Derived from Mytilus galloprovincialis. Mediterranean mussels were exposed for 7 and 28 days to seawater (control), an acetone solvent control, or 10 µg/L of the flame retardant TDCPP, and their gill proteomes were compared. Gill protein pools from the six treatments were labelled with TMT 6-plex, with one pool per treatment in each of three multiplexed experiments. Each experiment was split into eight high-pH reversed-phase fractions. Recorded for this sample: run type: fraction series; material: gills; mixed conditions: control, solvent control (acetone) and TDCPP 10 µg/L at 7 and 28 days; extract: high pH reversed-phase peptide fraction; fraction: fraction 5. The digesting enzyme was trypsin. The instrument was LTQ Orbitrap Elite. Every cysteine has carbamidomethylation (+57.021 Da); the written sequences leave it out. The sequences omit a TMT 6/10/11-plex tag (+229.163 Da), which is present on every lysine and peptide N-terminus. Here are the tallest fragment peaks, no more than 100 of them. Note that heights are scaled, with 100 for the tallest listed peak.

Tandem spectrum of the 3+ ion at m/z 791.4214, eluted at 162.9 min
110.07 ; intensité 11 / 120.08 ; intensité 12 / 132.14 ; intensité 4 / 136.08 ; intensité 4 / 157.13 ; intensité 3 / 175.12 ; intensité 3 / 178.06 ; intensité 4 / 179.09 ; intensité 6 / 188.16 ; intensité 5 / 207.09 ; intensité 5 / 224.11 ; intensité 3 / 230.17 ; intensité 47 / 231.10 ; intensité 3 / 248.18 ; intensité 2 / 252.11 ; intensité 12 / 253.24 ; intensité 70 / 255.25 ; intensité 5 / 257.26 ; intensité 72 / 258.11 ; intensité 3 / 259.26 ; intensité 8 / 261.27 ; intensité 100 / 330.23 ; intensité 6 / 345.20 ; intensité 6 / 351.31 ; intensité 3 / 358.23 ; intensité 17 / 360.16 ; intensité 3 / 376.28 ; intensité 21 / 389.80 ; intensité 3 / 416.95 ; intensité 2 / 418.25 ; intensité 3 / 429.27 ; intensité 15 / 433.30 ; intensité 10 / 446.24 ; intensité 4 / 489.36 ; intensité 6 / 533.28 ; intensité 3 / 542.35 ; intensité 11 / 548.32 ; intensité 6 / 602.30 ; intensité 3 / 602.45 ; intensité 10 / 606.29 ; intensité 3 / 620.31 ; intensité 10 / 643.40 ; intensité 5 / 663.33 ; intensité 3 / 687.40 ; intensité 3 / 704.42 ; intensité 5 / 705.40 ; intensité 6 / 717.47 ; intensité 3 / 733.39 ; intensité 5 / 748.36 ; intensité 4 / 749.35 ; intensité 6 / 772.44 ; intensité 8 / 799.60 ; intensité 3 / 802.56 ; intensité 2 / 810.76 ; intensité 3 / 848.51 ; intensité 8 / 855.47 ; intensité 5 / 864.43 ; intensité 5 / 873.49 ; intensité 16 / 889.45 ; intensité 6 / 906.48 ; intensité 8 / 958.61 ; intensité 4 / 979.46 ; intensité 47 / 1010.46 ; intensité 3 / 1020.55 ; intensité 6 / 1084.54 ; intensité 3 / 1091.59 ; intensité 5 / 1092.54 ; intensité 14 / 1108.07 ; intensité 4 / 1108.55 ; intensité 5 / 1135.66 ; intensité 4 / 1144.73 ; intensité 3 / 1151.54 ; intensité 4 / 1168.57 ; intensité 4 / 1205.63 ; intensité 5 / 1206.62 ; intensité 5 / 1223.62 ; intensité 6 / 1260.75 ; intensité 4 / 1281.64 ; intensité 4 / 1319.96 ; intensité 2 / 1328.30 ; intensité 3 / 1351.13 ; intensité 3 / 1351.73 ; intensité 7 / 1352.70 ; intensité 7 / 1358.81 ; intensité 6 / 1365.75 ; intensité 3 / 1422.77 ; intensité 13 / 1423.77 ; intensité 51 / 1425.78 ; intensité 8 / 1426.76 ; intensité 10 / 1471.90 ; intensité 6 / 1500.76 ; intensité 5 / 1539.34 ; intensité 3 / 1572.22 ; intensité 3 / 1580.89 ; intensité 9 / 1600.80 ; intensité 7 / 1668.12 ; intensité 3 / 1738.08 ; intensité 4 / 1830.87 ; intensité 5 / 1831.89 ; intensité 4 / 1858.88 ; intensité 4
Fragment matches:
  376.28 y1 +K
  433.30 y2 +G
  548.32 y3 +D
  704.42 y4 +R
  906.48 y6 +SD
  1168.57 y8 +FD
  1281.64 y9 +L
  1352.70 y10 +A
  1600.80 y12 +TF
  358.23 b1 +Q
  429.27 b2 +A
  542.35 b3 +I
  643.40 b4 +T
  772.44 b5 +E
  873.49 b6 +T
  1020.55 b7 +F
  1091.59 b8 +A
  1351.73 b10 +LF
  687.40 y4-17
  889.45 y6-17
  1151.54 y8-17
  855.47 b6-18
  330.23 a1
  120.08 imm F
  230.17 cleaved tag
Hits:
#1 QAITETFALFDSDRDGK (prob. 99%)
Mass error: -0.1 ppm
Intensity explained: 26%
Backbone bonds with an ion: 15 of 16
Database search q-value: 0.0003
Organism: Mytilus galloprovincialis
Neutral mass: 2371.242 Da